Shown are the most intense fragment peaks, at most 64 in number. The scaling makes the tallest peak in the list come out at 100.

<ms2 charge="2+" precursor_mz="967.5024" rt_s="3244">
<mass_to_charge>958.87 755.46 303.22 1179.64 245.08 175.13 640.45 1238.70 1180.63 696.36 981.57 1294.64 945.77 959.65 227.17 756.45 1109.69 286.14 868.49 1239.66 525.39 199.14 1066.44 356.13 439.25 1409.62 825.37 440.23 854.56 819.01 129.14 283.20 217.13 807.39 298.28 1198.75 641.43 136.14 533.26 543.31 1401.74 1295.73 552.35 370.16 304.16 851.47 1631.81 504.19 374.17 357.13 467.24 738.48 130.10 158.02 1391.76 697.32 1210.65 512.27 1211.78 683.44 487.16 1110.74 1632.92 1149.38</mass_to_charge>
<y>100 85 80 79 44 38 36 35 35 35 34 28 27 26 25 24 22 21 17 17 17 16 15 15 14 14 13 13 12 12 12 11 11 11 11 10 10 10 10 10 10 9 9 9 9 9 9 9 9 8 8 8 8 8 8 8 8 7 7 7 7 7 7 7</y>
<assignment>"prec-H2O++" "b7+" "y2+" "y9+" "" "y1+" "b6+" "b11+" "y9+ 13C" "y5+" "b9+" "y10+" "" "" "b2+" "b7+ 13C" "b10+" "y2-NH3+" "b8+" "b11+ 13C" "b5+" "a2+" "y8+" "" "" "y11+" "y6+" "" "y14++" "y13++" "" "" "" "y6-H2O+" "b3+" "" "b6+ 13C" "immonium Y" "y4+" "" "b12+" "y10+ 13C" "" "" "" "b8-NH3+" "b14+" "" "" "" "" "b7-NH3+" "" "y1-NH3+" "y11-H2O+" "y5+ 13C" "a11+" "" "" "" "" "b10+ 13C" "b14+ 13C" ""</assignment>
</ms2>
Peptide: LLAARDDLLQEYTEQR [secure]
Elemental formula: C83H136N24O29
Theoretical neutral mass: 1932.9905 Da
Precursor error: -0.1 ppm
Explained intensity: 76%
Backbone bonds with an ion: 12 of 15
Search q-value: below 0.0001

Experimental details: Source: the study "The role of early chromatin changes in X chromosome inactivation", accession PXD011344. The sample was prepared from Mus musculus. Peptides were produced with trypsin as the protease. The mass spectrometer used was Orbitrap Fusion, with HCD as the fragmentation method. Fragment masses are of low resolution, good to about 0.5 m/z.